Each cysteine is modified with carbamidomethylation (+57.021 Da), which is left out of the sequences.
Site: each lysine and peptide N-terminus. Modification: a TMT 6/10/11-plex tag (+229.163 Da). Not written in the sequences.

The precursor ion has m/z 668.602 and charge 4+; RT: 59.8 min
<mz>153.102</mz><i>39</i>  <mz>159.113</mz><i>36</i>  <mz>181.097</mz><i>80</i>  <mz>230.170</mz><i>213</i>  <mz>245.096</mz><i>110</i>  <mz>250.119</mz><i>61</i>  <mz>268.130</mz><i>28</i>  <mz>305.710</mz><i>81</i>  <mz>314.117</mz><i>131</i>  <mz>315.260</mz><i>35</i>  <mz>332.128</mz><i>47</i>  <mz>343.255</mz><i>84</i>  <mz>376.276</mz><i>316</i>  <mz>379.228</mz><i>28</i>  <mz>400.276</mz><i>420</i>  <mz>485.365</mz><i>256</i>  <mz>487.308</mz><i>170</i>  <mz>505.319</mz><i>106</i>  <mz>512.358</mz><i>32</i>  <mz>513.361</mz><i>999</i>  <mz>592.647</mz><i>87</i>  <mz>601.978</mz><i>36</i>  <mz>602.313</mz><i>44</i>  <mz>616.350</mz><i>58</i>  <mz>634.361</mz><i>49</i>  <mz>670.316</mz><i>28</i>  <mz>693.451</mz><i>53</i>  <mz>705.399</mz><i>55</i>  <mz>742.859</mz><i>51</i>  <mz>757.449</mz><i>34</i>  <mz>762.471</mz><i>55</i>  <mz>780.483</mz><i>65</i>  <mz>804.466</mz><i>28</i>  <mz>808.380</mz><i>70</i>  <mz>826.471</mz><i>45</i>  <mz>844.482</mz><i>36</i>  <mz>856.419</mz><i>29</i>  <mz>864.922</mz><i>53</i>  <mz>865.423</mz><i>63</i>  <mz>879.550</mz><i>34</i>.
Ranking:
- LGIPM[Oxidation]SVLMGANIASEVAEEK with a calcium ion in place of two protons (+37.947 Da); the site is not settled	fairly confident, 85%
- another sequence or form	doubtful, 15%
Source protein: Glycerol-3-phosphate dehydrogenase [NAD(+)], cytoplasmic (Gpd1, P13707); Location: 140-160; Organism: Mus musculus
Peak assignments:
230.170 → cleaved tag
245.096 → int(PM[Oxidation])
314.117 → int(PM[Oxidation]S-H2O)
315.260 → a1+
332.128 → int(PM[Oxidation]S)
343.255 → b1+
376.276 → y1+
400.276 → b2+
485.365 → a3+
487.308 → y2-H2O+
505.319 → y2+
513.361 → b3+
616.350 → y3-H2O+
634.361 → y3+
670.316 → y10-NH3++
693.451 → b5-CH4SO+
705.399 → y4+
742.859 → y12++
757.449 → b5+
780.483 → b6-CH4SO+
804.466 → y5+
808.380 → y13++
826.471 → b6-H2O+
844.482 → b6+
864.922 → y14++
865.423 → y14++ isotope
879.550 → b7-CH4SO+

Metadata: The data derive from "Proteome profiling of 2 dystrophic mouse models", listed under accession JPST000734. Taxonomy: Mus musculus. The sample: strain: C57BL/6 background; material: tibialis anterior muscle; health: mixed: healthy and Duchenne muscular dystrophy models; time: 16 weeks of age; multiplexed genotypes: wild type, mdx, mdx52 (3 mice each); fraction: IEF fraction 44. Digestion was done with trypsin. Which instrument and fragmentation? Q Exactive and HCD.